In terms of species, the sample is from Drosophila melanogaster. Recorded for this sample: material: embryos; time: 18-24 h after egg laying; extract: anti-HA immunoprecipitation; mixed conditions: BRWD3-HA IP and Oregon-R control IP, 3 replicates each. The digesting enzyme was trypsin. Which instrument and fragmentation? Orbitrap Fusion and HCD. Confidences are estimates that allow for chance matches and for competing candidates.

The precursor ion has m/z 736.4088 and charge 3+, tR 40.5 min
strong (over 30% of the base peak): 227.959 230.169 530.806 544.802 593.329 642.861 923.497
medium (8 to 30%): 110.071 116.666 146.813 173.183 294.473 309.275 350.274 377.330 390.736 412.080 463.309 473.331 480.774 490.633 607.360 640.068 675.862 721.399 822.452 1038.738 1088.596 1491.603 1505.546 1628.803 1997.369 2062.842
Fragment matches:
ion	m/z
y2 +SK[TMT6plex]	463.309
y4 +GS	607.360
y5 +N	721.399
y6 +T	822.452
y7 +T	923.497
b4^2	480.774
b5 +Q	1088.596
b5^2	544.802
b6^2 +P	593.329
b7^2 +V	642.861
intact tag	230.169
Peptide: [TMT6plex]-K[TMT6plex]DEEQPVTTNGSSK[TMT6plex] [0.99]
Formula: C85[13C]12H162N21[15N]3O33 | Explained intensity: 49% | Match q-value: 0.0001 | Species: Drosophila melanogaster | Precursor neutral mass: 2206.205 Da | Order not shown by the fragments: K1-E4, G11-S12, S13-K14